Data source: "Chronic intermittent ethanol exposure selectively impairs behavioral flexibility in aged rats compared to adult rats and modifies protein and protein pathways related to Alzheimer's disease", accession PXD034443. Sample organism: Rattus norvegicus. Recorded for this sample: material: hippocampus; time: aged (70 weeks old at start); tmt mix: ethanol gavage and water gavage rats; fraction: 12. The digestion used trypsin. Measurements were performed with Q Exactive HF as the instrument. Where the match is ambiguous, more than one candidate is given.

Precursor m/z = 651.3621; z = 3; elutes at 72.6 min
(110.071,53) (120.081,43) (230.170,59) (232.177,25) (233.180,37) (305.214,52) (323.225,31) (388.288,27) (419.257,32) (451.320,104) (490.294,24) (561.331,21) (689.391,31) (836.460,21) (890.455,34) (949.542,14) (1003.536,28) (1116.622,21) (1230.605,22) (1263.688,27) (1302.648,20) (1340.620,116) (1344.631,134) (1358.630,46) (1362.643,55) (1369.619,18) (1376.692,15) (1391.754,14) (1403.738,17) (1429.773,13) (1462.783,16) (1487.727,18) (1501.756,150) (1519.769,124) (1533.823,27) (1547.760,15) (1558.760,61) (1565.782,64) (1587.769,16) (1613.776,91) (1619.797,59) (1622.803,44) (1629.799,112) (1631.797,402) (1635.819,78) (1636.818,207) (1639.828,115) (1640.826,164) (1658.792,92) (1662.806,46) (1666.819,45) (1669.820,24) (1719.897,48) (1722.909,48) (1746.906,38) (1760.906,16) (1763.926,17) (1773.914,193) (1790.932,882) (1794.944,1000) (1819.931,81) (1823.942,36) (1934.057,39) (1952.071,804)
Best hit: (+304.21)-NAAQFLLSTNDK(+304.21) with a sodium ion in place of a proton (+21.982 Da); the site is not settled
Conf.: 40%
Peak annotations:
1952.071	precursor
1501.756	b11
451.320	y1
305.214	intact tag
120.081	imm(F)
890.455	y5
419.257	b1
689.391	b4
1003.536	y6
1263.688	y8
1533.823	y11
490.294	b2
1116.622	y7
561.331	b3
836.460	b5
1462.783	y10
1391.754	y9
949.542	b6